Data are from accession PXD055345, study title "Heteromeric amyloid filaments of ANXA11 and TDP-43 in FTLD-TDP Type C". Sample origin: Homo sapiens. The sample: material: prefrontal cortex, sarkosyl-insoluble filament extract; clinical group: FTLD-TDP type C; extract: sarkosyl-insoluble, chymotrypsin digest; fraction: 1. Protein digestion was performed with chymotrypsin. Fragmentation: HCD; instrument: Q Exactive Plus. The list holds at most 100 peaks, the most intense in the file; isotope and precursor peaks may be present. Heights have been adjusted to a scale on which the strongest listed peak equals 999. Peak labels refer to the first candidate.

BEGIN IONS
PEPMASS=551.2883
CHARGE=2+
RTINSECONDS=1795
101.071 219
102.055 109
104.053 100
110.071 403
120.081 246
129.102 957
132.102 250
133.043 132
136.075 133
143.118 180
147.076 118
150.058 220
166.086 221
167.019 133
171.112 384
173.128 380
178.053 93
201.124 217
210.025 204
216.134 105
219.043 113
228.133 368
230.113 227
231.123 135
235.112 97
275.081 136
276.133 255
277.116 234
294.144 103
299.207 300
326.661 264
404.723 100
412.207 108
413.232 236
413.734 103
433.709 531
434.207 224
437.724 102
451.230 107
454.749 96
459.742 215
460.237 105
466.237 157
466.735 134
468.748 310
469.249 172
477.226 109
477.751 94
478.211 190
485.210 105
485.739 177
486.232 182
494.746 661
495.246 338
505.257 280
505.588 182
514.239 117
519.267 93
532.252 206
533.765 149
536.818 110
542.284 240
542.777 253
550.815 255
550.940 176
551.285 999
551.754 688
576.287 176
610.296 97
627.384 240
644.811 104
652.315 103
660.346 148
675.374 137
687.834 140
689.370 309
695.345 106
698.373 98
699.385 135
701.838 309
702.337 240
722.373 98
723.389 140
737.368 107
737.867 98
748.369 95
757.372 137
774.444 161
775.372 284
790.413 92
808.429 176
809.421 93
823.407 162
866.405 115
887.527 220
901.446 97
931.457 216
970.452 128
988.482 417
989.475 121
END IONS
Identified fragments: {"166.086": "y1 +F", "294.144": "y2 +Q", "532.252": "y4 +HT", "660.346": "y5 +K", "775.372": "y6 +D", "437.724": "y7^2+ +V", "931.457": "y8 +G", "466.237": "y8^2+", "988.482": "y9 +G", "494.746": "y9^2+", "171.112": "b2 +LG", "228.133": "b3 +G", "808.429": "b8", "468.748": "b9^2+ +Q", "276.133": "y2-18", "277.116": "y2-17", "514.239": "y4-18", "485.739": "y9-18^2+", "486.232": "y9-17^2+", "689.370": "b7-18", "790.413": "b8-18", "459.742": "b9-18^2+", "460.237": "b9-17^2+", "143.118": "a2", "542.284": "p-18^2+", "542.777": "p-17^2+", "551.285": "p^2+", "101.071": "Q immonium", "110.071": "H immonium", "120.081": "F immonium", "466.735": "y8^2+ isotope", "469.249": "b9^2+ isotope", "495.246": "y9^2+ isotope"}
Peptide: LGGVDKHTQF, near certain
Mods: none | Molecular formula: C49H76N14O15 | Calculated monoisotopic mass: 1100.5615 Da | Precursor error: +0.5 ppm | Bonds covered: 8 of 9 | Taxon: Homo sapiens | Precursor neutral mass: 1100.562 Da | Order not fixed by the main ion series: H7-T8